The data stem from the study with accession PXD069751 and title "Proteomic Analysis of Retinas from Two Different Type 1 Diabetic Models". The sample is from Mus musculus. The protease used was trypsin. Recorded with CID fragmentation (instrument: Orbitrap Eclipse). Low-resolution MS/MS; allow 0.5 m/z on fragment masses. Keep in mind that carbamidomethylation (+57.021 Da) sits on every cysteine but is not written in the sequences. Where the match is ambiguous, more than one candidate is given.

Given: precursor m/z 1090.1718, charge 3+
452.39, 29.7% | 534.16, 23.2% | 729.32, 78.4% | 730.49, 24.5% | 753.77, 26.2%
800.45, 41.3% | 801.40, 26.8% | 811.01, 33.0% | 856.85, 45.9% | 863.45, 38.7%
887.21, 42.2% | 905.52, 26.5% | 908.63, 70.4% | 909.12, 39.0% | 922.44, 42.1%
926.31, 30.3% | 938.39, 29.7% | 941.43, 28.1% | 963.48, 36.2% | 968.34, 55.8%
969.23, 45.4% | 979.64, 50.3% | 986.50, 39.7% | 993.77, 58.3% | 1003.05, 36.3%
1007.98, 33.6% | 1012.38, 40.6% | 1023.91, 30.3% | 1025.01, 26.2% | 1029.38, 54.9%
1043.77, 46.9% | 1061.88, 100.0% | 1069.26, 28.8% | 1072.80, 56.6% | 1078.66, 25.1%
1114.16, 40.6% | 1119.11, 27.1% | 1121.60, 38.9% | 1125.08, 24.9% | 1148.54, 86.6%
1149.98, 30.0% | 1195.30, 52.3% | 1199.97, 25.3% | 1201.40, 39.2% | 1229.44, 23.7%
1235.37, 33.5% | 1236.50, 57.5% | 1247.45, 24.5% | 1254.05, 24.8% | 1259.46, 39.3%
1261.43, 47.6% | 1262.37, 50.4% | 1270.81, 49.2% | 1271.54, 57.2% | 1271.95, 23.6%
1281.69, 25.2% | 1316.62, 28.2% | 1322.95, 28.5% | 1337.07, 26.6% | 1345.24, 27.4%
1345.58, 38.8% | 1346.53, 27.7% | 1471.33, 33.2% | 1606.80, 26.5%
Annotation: 729.32: y7 | 730.49: y7 isotope | 800.45: y8 | 801.40: y8 isotope | 905.52: b17++ | 941.43: y19-NH3++ or y19-H2O++ | 986.50: y10 | 1012.38: b19++ | 1195.30: y24++ | 1199.97: b22++ | 1229.44: y12-NH3 | 1235.37: b23++ | 1259.46: y25++ | 1270.81: b24++ | 1345.58: y13 | 1346.53: y13 isotope
Top candidate: NHEEELQSFQAGGPGEVNVEMDAAPGVDLTK
Certainty: 90%
Molecular formula: C138H214N38O52S
Calculated monoisotopic mass: 3267.4990 Da
Intensity explained: 24%
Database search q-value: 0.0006
Protein: Keratin, type I cytoskeletal 12 (Krt12, Q64291)
Position in protein: 259-289